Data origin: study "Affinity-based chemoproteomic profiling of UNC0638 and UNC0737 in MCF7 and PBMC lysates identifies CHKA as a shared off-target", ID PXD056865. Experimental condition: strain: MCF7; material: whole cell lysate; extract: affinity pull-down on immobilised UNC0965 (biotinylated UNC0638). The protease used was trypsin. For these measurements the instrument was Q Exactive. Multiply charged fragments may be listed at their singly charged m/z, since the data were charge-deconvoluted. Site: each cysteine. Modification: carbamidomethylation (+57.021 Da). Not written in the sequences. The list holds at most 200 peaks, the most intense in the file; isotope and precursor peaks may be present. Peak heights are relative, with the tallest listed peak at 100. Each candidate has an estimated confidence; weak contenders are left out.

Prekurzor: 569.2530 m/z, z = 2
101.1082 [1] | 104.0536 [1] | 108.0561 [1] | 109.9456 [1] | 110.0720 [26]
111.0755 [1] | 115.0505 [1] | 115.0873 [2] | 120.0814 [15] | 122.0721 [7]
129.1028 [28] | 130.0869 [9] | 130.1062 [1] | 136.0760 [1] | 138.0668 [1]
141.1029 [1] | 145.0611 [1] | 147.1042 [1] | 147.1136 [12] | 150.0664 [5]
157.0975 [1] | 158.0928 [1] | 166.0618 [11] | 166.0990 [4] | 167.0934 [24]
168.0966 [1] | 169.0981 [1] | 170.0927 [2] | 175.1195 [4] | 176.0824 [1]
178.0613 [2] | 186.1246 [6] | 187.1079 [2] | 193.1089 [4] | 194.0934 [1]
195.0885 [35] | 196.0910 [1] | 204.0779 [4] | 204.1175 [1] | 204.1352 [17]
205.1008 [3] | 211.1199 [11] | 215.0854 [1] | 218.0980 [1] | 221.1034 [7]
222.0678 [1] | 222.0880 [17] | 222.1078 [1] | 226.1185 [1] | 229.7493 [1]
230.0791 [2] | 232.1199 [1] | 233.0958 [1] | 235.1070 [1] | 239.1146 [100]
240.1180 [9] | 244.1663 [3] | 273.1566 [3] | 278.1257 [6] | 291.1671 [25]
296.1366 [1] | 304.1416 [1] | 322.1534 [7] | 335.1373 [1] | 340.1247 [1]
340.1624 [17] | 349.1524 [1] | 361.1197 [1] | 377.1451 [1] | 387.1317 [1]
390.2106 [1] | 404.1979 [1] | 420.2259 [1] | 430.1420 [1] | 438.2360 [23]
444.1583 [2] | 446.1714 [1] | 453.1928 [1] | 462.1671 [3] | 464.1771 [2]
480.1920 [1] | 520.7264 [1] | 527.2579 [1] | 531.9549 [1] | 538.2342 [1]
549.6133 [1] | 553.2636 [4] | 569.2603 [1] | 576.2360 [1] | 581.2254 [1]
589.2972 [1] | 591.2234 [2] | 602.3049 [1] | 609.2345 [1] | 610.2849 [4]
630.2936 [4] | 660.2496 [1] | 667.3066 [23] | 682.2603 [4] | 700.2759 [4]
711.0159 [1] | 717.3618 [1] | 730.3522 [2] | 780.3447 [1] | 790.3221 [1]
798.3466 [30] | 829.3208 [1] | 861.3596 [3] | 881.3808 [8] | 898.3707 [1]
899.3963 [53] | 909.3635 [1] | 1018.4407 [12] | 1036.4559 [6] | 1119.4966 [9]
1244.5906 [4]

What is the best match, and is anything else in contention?
1. THTMGGDFSGK (0.99)

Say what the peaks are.
239.1146 (b2); 899.3963 (y9); 798.3466 (y8); 129.1028 (y1-H2O); 110.0720 (immonium H); 291.1671 (y3); 438.2360 (y4); 667.3066 (y7); 204.1352 (y2); 340.1624 (b3); 120.0814 (immonium F); 147.1136 (y1); 1018.4407 (y10-H2O); 211.1199 (a2); 240.1180 (b2 M+1); 130.0869 (y1-NH3); 881.3808 (y9-H2O); 322.1534 (b3-H2O); 221.1034 (b2-H2O); 1036.4559 (y10); 186.1246 (y2-H2O); 700.2759 (b7); 682.2603 (b7-H2O); 610.2849 (y6); 553.2636 (y5); 273.1566 (y3-H2O); 205.1008 (int(TM-CO)); 187.1079 (y2-NH3); 230.0791 (int(GGD)); 361.1197 (int(MGGD)); 233.0958 (int(TM)); 222.1078 (b2-H2O M+1); 130.1062 (y1-H2O M+1); 215.0854 (int(TM-H2O)); 111.0755 (immonium H M+1); 104.0536 (immonium M); 453.1928 (b4-H2O); 377.1451 (int(GGDF)); 235.1070 (int(FS)); 420.2259 (y4-H2O); 101.1082 (immonium K); 145.0611 (int(SG)); 115.0505 (int(GG))

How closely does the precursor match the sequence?
The calculated m/z comes out at 569.2533, for an error of -0.5 ppm.

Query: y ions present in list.
y1, y2, y3, y4, y5, y6, y7, y8, y9 and y10.

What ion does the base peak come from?
The identity of the m/z 239.1146 peak is b2: the first 2 residues (TH), charge 1+.